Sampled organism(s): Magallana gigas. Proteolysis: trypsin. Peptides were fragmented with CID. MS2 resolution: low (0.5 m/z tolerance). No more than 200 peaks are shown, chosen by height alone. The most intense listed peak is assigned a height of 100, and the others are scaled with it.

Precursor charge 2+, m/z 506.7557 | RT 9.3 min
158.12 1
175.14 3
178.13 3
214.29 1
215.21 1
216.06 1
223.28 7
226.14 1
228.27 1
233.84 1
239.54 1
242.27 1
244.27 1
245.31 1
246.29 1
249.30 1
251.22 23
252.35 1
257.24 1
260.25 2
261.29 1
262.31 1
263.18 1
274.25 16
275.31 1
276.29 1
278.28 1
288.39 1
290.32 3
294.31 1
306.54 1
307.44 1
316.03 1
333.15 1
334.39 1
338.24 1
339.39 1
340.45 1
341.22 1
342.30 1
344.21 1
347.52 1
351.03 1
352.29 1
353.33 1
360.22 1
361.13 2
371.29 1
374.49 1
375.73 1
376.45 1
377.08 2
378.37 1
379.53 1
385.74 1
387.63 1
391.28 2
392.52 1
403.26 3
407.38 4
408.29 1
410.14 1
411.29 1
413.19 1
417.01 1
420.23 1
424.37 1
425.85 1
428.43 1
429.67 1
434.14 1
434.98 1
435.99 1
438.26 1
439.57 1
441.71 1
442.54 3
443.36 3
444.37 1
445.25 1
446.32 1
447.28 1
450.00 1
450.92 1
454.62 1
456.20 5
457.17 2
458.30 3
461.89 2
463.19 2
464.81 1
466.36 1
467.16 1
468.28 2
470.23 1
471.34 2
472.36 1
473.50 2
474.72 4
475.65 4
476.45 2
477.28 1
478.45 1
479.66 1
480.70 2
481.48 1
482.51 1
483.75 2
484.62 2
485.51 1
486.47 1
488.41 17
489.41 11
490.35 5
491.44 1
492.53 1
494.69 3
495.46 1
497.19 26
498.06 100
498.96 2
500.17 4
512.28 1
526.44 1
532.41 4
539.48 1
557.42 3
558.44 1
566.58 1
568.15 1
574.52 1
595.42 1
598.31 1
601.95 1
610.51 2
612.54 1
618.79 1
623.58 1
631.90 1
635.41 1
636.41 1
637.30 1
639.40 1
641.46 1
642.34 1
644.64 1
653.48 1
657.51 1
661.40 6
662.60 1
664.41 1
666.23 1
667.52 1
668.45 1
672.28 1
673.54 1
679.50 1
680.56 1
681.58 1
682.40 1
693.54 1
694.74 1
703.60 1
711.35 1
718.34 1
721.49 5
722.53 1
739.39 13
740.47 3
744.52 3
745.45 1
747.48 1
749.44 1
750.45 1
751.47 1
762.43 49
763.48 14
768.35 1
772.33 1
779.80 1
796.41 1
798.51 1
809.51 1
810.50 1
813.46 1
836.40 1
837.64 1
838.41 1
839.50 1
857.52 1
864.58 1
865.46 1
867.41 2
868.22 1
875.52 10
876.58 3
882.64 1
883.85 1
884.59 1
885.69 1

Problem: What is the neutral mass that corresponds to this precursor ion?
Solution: It is 1011.497 Da, since (m/z − 1.00728) × 2 gives that value.

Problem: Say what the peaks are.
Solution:
m/z 175.14: y1
m/z 274.25: y2
m/z 403.26: y3
m/z 532.41: y4
m/z 661.40: y5
m/z 762.43: y6
m/z 875.52: y7
m/z 251.22: b2
m/z 739.39: b6
m/z 721.49: b6-H2O
m/z 223.28: a2
m/z 498.06: prec-H2O²⁺
m/z 662.60: y5 M+1
m/z 722.53: b6-H2O M+1
m/z 740.47: b6 M+1
m/z 763.48: y6 M+1
m/z 876.58: y7 M+1

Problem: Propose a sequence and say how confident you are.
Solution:
  HLTEEEVR [very high]

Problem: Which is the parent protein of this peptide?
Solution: Thioredoxin domain-containing protein 3-like protein (CGI_10014958, K1QZ84), residues 196 to 203 (other genes whose proteins hold it: 6).